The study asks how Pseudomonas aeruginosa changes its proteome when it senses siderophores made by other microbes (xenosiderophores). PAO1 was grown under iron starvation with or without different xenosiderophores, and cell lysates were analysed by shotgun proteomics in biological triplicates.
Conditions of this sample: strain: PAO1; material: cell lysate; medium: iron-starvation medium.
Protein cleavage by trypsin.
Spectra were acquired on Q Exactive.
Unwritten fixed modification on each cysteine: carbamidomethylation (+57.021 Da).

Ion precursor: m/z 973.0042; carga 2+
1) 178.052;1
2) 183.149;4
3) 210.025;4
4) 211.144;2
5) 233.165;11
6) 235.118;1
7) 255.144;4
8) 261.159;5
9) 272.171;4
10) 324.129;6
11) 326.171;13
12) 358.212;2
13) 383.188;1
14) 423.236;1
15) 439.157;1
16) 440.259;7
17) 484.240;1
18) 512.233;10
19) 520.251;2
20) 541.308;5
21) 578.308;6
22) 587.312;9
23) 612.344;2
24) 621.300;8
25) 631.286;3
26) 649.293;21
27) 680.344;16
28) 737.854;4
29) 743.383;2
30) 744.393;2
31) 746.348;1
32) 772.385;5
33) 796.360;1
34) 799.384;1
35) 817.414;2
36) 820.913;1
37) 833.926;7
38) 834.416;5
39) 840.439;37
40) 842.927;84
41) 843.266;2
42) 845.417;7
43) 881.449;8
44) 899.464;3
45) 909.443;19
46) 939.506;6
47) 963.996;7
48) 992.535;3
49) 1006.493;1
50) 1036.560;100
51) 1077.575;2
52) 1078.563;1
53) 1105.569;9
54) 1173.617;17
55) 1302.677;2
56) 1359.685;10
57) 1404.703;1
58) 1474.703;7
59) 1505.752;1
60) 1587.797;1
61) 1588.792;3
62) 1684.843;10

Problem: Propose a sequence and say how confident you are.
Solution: FLPLDGEHPVPMATPAPR (near certain)

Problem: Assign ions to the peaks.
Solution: int. LP-CO (183.149), int. LP (211.144), a2 (233.165), int. HP (235.118), y2-NH3 (255.144), b2 (261.159), y2 (272.171), int. GEH (324.129), int. PLD (326.171), b3 (358.212), y4-NH3 (423.236), int. DGEH (439.157), y4 (440.259), int. PLDGE (512.233), y5 (541.308), y11-H2O 2+ (578.308), y11 2+ (587.312), y6 (612.344), int. PLDGEH (649.293), y13 2+ (680.344), y14 2+ (737.854), y7 (743.383), a7 (744.393), b7 (772.385), y16-H2O 2+ (833.926), y16-NH3 2+ (834.416), y8 (840.439), y16 2+ (842.927), a8 (881.449), y17 2+ (899.464), b8 (909.443), y9 (939.506), precursor-H2O 2+ (963.996), b9 (1006.493), y10 (1036.560), a10 (1077.575), b10 (1105.569), y11 (1173.617), y13 (1359.685), b13 (1404.703), y14 (1474.703), b14 (1505.752), y15 (1587.797), y16 (1684.843)

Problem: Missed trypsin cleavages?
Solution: None present.

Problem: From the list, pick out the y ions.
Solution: y2, y4, y5, y6, y7, y8, y9, y10, y11, y13, y14, y15, y16 and y17.

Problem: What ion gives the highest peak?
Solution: The peak at m/z 1036.560 is assigned to y10, which represents the last 10 residues (PVPMATPAPR), charge 1+.